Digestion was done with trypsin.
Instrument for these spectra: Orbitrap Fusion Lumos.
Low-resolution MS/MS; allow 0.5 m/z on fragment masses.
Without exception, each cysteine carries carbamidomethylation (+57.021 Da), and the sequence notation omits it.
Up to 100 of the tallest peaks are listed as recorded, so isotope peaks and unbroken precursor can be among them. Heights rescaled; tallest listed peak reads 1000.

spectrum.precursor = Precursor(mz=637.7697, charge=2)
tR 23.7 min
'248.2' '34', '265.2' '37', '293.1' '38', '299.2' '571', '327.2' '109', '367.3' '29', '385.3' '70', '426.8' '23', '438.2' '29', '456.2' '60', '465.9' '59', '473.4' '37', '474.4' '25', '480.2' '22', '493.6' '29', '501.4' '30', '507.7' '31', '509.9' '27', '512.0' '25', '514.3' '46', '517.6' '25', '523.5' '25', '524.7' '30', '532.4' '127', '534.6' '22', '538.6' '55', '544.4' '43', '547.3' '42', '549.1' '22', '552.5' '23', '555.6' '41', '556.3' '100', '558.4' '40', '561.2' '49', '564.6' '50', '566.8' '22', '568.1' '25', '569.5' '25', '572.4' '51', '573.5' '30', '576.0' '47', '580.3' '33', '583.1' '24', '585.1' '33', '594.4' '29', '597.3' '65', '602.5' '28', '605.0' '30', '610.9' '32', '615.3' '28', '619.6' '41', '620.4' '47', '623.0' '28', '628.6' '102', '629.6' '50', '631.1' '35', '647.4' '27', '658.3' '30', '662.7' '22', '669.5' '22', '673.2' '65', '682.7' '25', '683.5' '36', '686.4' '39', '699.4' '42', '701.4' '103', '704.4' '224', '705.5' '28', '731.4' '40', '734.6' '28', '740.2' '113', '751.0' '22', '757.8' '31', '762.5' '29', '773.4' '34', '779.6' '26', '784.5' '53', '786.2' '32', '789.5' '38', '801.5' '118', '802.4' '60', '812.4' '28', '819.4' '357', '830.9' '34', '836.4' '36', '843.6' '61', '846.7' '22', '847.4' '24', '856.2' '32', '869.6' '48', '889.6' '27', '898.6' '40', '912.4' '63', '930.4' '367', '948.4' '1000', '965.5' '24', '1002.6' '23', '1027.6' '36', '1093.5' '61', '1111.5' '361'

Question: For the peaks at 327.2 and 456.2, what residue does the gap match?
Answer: The spacing comes out at 129.0. That corresponds to glutamate (E), residue mass 129.0.

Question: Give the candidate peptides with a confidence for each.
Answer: YYEDGDFHTK
Reliability: 99%

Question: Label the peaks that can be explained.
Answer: y8 at 948.4 | a2 at 299.2 | y8-H2O at 930.4 | y9 at 1111.5 | y7 at 819.4 | y6 at 704.4 | y4 at 532.4 | y7-H2O at 801.5 | b2 at 327.2 | prec-H2O++ at 628.6 | y9++ at 556.3 | y3 at 385.3 | y9-H2O at 1093.5 | b3 at 456.2 | y6-H2O at 686.4 | y2 at 248.2 | y3-H2O at 367.3 | b3-H2O at 438.2 | y6 isotope at 705.5 | y5 at 647.4

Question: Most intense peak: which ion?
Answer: The ion y8 gives the peak at m/z 948.4; it corresponds to the last 8 residues (EDGDFHTK), charge 1+.

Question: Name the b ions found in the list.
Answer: b2 and b3.

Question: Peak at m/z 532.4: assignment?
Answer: For m/z 532.4, the assignment is y4: the last 4 residues (FHTK), charge 1+.

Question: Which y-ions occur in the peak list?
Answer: y2, y3, y4, y5, y6, y7, y8 and y9.